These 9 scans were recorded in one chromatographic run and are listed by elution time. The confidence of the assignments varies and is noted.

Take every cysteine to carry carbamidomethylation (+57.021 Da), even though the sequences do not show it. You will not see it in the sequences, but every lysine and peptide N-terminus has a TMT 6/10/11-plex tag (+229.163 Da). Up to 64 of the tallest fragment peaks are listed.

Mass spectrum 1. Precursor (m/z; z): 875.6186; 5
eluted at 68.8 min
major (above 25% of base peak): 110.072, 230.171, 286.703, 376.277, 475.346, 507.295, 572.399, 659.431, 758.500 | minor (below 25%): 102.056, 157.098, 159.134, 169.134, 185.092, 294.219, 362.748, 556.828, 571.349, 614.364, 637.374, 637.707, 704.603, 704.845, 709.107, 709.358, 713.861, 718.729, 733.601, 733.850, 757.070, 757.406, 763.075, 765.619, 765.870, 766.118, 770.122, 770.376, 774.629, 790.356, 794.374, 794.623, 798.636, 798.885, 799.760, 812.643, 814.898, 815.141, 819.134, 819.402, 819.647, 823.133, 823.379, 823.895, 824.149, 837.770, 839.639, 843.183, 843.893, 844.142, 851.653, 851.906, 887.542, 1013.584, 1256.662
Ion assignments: 376.28 = y1 +K | 475.35 = y2 +V | 572.40 = y3 +P | 286.70 = y3(2+) | 659.43 = y4 +S | 758.50 = y5 +V | 887.54 = y6 +E | 294.22 = b1(2+) +K | 362.75 = b2(2+) +H | 1013.58 = b5 +SSD | 507.30 = b5(2+) | 556.83 = b6(2+) +V | 571.35 = b9(3+) +LKE | 614.36 = b10(3+) +E | 157.10 = internal SP-CO | 185.09 = internal SP | 102.06 = imm E | 110.07 = imm H | 230.17 = tag ion
Best hit: KHSSDVLKEES[+79.9663]EDDQNHS[+79.9663]DEDNTEVSPVK
Estimated probability: 0.60
Not ruled out: KHSSDVLKEESEDDQNHS[+79.9663]DEDNT[+79.9663]EVSPVK (0.20); KHSSDVLKEES[+79.9663]EDDQNHSDEDNT[+79.9663]EVSPVK (0.10)
Same sequence; the site is what is uncertain.
Neutral mass: 4373.057 Da

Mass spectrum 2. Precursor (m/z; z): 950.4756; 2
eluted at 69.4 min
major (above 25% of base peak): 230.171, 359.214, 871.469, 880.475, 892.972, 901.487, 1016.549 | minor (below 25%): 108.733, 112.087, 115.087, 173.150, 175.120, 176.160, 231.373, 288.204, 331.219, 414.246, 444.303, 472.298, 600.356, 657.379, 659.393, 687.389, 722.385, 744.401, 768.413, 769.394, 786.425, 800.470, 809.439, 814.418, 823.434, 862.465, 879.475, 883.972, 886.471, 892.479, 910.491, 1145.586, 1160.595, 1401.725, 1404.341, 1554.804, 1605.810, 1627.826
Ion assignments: 175.12 = y1 +R | 288.20 = y2 +I | 359.21 = b1 +E | 472.30 = b2 +I | 600.36 = b3 +Q | 687.39 = b4 +S | 800.47 = b5 +I | 1016.55 = b7 +TD | 1145.59 = b8 +E | 414.25 = y4-H3PO4 | 657.38 = y6-H3PO4 | 786.43 = y7-H3PO4 | 722.39 = y13-H3PO4(2+) | 331.22 = a1 | 444.30 = a2 | 659.39 = a4 | 901.49 = prec-H3PO4(2+) | 112.09 = imm R-NH3 | 230.17 = tag ion
Best hit: EIQSITDESRGS[+79.9663]IR
Estimated probability: 0.85
Not ruled out: EIQSITDES[+79.9663]RGSIR (0.10)
Same sequence; the site is what is uncertain.
Modified residues: phosphorylation on S12; Error: +3.4 ppm; Intensity explained: 56%; Neutral mass: 1898.937 Da; Stretches of unproven order: T6-D7, S9-S12

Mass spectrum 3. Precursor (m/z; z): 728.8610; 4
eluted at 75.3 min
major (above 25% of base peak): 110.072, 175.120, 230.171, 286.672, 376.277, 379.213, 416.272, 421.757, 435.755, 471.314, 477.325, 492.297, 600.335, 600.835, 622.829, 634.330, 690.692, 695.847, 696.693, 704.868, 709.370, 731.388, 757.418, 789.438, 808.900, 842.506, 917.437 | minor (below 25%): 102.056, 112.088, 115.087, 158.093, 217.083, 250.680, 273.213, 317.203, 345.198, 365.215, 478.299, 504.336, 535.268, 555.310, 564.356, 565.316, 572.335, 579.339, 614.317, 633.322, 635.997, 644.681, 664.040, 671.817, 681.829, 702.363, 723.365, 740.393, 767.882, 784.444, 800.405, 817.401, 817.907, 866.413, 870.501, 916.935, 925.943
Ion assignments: 175.12 = y1 +R | 535.27 = y4 +CSL | 634.33 = y5 +V | 731.39 = y6 +P | 572.34 = b3 +RAD | 286.67 = b3(2+) | 757.42 = b5 +AN | 379.21 = b5(2+) | 870.50 = b6 +L | 435.76 = b6(2+) | 492.30 = b7(2+) +L | 600.34 = b9(2+) +TD | 158.09 = y1-NH3 | 800.41 = y7-H3PO4 | 614.32 = y11-H3PO4(2+) | 555.31 = b3-NH3 | 740.39 = b5-NH3 | 842.51 = a6 | 102.06 = imm E | 112.09 = imm R-NH3 | 230.17 = tag ion | 600.84 = b9(2+) M+1
Best hit: RADANLLTDTGTESSPRS[+79.9663]PVCSLR
Estimated probability: 0.65
Not ruled out: RADANLLTDTGTESS[+79.9663]PRSPVCSLR (0.15)
Same sequence; the site is what is uncertain.
Neutral mass: 2911.415 Da

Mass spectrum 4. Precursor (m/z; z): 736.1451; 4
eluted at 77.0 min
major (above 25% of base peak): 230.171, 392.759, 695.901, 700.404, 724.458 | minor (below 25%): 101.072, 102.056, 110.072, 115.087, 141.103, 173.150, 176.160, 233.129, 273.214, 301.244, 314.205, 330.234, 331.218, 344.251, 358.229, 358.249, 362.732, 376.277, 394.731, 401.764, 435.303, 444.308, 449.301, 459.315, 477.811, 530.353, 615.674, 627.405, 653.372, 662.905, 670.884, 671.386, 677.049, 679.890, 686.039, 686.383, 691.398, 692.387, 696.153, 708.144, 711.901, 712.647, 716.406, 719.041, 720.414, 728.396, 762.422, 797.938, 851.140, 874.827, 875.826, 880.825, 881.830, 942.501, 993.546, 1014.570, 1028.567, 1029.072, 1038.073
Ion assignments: 376.28 = y1 +K | 691.40 = y4 +PAM[+15.9949] | 394.73 = y5(2+) +P | 358.23 = b1 +Q | 358.25 = b2(2+) +K | 459.32 = y2-CH4SO | 530.35 = y3-CH4SO | 627.41 = y4-CH4SO | 724.46 = y5-CH4SO | 362.73 = y5-CH4SO(2+) | 686.38 = y10-NH3(2+) | 392.76 = b3-H3PO4(2+) | 449.30 = b4-H3PO4(2+) | 477.81 = b5-H3PO4(2+) | 670.88 = b9-H3PO4(2+) | 728.40 = b10-H3PO4(2+) | 1028.57 = b15-H3PO4(2+) | 330.23 = a1 | 101.07 = imm Q | 102.06 = imm E | 230.17 = tag ion | 671.39 = b9-H3PO4(2+) M+1 | 1029.07 = b15-H3PO4(2+) M+1
Best hit: QKS[+79.9663]IGAAEDDRPYLAPPAM[+15.9949]K
Estimated probability: 0.99
Not ruled out: -
Modified residues: phosphorylation on S3 and oxidation on M19; Error: +4.2 ppm; Intensity explained: 40%; Neutral mass: 2940.551 Da; Stretches of unproven order: S3-A15, P17-M19

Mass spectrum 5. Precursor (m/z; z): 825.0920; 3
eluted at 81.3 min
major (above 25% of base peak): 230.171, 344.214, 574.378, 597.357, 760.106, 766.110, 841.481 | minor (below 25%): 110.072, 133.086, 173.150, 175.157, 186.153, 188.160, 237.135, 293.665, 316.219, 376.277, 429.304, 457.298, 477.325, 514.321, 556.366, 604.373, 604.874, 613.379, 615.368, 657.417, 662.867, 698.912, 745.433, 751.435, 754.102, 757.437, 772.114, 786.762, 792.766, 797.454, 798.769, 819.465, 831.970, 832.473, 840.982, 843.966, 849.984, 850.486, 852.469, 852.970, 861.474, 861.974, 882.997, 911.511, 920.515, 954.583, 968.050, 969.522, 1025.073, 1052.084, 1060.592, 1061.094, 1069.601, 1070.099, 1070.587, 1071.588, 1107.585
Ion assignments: 376.28 = y1 +K | 477.33 = y2 +T | 574.38 = y3 +P | 344.21 = b1 +N | 457.30 = b2 +L | 514.32 = b3 +G | 556.37 = y3-H2O | 657.42 = y4-H3PO4 | 954.58 = y7-H3PO4 | 604.37 = y9-H3PO4(2+) | 840.98 = y14-H3PO4(2+) | 597.36 = b4-H3PO4 | 969.52 = b8-H3PO4 | 316.22 = a1 | 429.30 = a2 | 230.17 = tag ion
Best hit: NLGT[+79.9663]PTSSTPRPSIT[+79.9663]PTK
Estimated probability: 0.55
Not ruled out: NLGTPTSST[+79.9663]PRPSIT[+79.9663]PTK (0.15); NLGTPTS[+79.9663]STPRPSIT[+79.9663]PTK (0.10); NLGTPT[+79.9663]SSTPRPSIT[+79.9663]PTK (0.10)
Same sequence; the site is what is uncertain.
Neutral mass: 2472.254 Da

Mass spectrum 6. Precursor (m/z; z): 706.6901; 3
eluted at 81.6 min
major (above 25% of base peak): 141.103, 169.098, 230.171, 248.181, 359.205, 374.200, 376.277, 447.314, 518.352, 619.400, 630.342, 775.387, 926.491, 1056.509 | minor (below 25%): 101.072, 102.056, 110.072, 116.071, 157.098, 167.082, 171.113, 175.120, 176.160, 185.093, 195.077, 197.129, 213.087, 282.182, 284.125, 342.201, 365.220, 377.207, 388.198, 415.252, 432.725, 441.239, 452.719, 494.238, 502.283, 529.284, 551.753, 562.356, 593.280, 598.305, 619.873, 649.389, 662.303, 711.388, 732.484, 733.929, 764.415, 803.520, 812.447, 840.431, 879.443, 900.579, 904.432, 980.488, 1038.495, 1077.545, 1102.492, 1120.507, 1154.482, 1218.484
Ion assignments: 376.28 = y1 +K | 447.31 = y2 +A | 518.35 = y3 +A | 619.40 = y4 +T | 732.48 = y5 +I | 803.52 = y6 +A | 900.58 = y7 +P | 377.21 = b1 +M[+15.9949] | 593.28 = b3 +SE | 1218.48 = b8 | 529.28 = b3-CH4SO | 662.30 = b4-H3PO4 | 775.39 = b5-H3PO4 | 904.43 = b6-H3PO4 | 1120.51 = b8-H3PO4 | 1154.48 = b8-CH4SO | 282.18 = internal PAI | 284.13 = internal DPA | 102.06 = imm E | 230.17 = tag ion
Best hit: M[+15.9949]SES[+79.9663]LETDPAITAAK
Estimated probability: 0.98
Not ruled out: -
Modified residues: oxidation on M1 and phosphorylation on S4; Error: +5.5 ppm; Intensity explained: 47%; Neutral mass: 2117.048 Da; Stretches of unproven order: S2-E3, S4-D8

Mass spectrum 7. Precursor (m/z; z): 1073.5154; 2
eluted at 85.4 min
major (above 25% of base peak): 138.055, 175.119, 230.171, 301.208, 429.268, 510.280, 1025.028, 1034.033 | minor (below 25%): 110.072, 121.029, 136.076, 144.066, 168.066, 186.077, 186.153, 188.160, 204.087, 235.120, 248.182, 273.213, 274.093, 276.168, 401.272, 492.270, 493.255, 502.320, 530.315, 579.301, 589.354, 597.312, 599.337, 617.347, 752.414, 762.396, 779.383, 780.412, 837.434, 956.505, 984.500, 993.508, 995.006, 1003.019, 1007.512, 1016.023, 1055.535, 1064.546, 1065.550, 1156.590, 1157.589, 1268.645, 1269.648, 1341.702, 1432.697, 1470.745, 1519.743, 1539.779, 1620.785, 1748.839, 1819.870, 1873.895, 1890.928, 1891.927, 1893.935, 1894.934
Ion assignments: 175.12 = y1 +R | 276.17 = y2 +T | 510.28 = y4 +PH | 301.21 = b1 +A | 429.27 = b2 +Q | 530.32 = b3 +T | 617.35 = b4 +S | 780.41 = b5 +Y | 837.43 = b6 +G | 984.50 = b7 +F | 1055.54 = b8 +A | 1156.59 = b9 +T | 492.27 = y4-H2O | 493.26 = y4-NH3 | 579.30 = y5-H3PO4 | 779.38 = y7-H3PO4 | 993.51 = y9-H3PO4 | 1064.55 = y10-H3PO4 | 1268.65 = y12-H3PO4 | 599.34 = b4-H2O | 762.40 = b5-H2O | 273.21 = a1 | 401.27 = a2 | 502.32 = a3 | 589.35 = a4 | 752.41 = a5 | 956.51 = a7 | 235.12 = internal PH | 110.07 = imm H | 136.08 = imm Y | 230.17 = tag ion | 1065.55 = y10-H3PO4 M+1 | 1157.59 = b9 M+1
Best hit: AQTSYGFATLAES[+79.9663]PHTR
Estimated probability: 0.99
Not ruled out: -
Modified residues: phosphorylation on S13; Error: +3.1 ppm; Intensity explained: 50%; Neutral mass: 2145.016 Da; Stretches of unproven order: L10-S13, P14-H15

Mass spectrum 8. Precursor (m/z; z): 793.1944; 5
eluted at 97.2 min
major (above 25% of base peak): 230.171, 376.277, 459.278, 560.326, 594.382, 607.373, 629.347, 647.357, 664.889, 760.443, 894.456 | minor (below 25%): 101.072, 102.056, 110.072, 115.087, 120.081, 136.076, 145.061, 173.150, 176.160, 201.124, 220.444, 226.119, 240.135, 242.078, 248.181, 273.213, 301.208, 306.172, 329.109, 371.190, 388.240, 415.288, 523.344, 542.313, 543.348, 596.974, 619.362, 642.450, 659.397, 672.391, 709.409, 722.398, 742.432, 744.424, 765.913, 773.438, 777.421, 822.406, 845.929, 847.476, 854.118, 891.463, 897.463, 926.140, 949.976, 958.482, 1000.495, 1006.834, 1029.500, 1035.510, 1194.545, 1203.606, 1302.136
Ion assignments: 376.28 = y1 +K | 523.34 = y2 +F | 594.38 = y3 +A | 709.41 = y4 +D | 607.37 = y6(2+) +FK | 664.89 = y7(2+) +D | 722.40 = y8(2+) +D | 765.91 = y9(2+) +S | 845.93 = y10(2+) +C | 894.46 = y11(2+) +P | 958.48 = y12(2+) +Q | 777.42 = y14(3+) +GK | 854.12 = y16(3+) +TE | 926.14 = y18(3+) +SE | 301.21 = b1 +A | 388.24 = b2 +S | 459.28 = b3 +A | 560.33 = b4 +T | 647.36 = b5 +S | 760.44 = b6 +L | 847.48 = b7 +S | 949.98 = y12-NH3(2+) | 542.31 = b4-H2O | 629.35 = b5-H2O | 742.43 = b6-H2O | 273.21 = a1 | 619.36 = a5 | 145.06 = internal SG | 201.12 = internal SL | 226.12 = internal QP | 415.29 = internal GK | 543.35 = internal GKQ | 672.39 = internal EGKQ | 101.07 = imm Q | 102.06 = imm E | 120.08 = imm F | 230.17 = tag ion
Best hit: ASATSLSGS[+79.9663]DSETEGKQPCSDDFKDAFK
Estimated probability: 0.45
Not ruled out: ASATSLSGSDS[+79.9663]ETEGKQPCSDDFKDAFK (0.35); ASATSLSGSDSET[+79.9663]EGKQPCSDDFKDAFK (0.15)
Same sequence; the site is what is uncertain.
Neutral mass: 3960.936 Da

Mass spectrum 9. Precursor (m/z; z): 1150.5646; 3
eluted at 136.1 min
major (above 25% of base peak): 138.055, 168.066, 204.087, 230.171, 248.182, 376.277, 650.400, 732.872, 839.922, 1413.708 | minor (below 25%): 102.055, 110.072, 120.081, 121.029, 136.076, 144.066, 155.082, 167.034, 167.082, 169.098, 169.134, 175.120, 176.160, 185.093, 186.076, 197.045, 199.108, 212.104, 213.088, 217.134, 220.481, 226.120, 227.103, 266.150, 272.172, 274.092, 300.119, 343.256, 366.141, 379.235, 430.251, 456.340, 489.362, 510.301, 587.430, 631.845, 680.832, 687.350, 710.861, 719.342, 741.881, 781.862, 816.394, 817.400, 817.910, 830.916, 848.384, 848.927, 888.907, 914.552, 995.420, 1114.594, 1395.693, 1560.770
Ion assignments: 175.12 = y1 +R | 272.17 = y2 +P | 650.40 = y6 | 1114.59 = y10 | 1413.71 = y13 +PSD | 1560.77 = y14 +F | 587.43 = b1 +K | 680.83 = b7(2+) | 781.86 = b9(2+) +SD | 888.91 = b11(2+) +VD | 1395.69 = y13-H2O | 510.30 = b5-H3PO4(2+) | 631.85 = b7-H3PO4(2+) | 732.87 = b9-H3PO4(2+) | 839.92 = b11-H3PO4(2+) | 266.15 = internal PPA | 300.12 = internal PSD | 379.24 = internal PPAL | 102.06 = imm E | 120.08 = imm F | 230.17 = tag ion
Best hit: KTS[+79.9663]FDQDSDVDIFPSDFTSEPPALPR
Estimated probability: 0.65
Not ruled out: KT[+79.9663]SFDQDSDVDIFPSDFTSEPPALPR (0.20)
Same sequence; the site is what is uncertain.
Neutral mass: 3448.672 Da

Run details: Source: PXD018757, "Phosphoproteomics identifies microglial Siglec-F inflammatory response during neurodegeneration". The sample derives from Mus musculus. Experimental condition: method: TMT labelled, phosphopeptide enrichment, LC-MS/MS. Proteins were proteolysed with trypsin. Note that fragmentation was by HCD.